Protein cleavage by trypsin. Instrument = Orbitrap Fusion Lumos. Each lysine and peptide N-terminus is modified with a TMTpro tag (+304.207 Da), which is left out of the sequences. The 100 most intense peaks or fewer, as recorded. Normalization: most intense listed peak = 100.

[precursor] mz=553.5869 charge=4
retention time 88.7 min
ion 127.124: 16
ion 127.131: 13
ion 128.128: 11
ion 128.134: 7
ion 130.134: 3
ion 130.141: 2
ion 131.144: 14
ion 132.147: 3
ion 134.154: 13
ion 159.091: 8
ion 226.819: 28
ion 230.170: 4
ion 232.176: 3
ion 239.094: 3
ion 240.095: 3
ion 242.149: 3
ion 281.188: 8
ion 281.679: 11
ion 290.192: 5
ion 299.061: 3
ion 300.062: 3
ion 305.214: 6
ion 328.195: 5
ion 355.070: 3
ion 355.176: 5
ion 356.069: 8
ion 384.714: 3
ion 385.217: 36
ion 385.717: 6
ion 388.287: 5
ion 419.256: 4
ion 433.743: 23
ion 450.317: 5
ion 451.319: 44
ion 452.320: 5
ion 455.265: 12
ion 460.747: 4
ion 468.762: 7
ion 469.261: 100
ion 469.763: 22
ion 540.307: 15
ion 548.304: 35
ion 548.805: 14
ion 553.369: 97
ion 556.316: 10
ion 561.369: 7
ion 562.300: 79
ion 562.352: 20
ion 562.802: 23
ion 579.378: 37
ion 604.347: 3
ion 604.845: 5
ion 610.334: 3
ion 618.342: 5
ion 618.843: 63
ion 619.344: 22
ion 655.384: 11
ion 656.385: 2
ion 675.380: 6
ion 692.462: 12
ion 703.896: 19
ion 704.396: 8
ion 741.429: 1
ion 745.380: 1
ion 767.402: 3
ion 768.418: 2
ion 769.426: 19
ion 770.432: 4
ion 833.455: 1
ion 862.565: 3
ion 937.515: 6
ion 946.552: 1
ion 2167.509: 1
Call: NHVNPAWLIGLLQK (99%)
PTMs: only the fixed ones
Theoretical neutral mass: 2210.3185 Da
Mass error: +0.0 ppm
Share of listed intensity explained: 72%
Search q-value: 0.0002
Neutral mass: 2210.318 Da
Explained peaks:
b6 2+	469.261
b7 2+	562.300
b8 2+	618.843
y1	451.319
y2	579.378
b4 2+	385.217
b7 2+ isotope	562.802
b5 2+	433.743
b6 2+ isotope	469.763
b8 2+ isotope	619.344
y2-NH3	562.352
b4	769.426
b10 2+	703.896
tag reporter	127.124
tag reporter	131.144
tag reporter	127.131
tag reporter	134.154
y3	692.462
tag reporter	128.128
y2-NH3 2+	281.679
b3	655.384
b2	556.316
immonium W	159.091
b10 2+ isotope	704.396
y2-H2O	561.369
tag reporter	128.134
b6	937.515
intact tag	305.214
b4 2+ isotope	385.717
b9 2+	675.380
internal-PAW	355.176
b3 2+	328.195
y1 isotope	452.320
y2 2+	290.192
b6-NH3 2+	460.747
b1	419.256
b4 isotope	770.432
internal-LQ	242.149
b8-NH3 2+	610.334
tag reporter	130.134
y5	862.565
tag reporter	132.147
tag reporter	130.141
b3 isotope	656.385
a4	741.429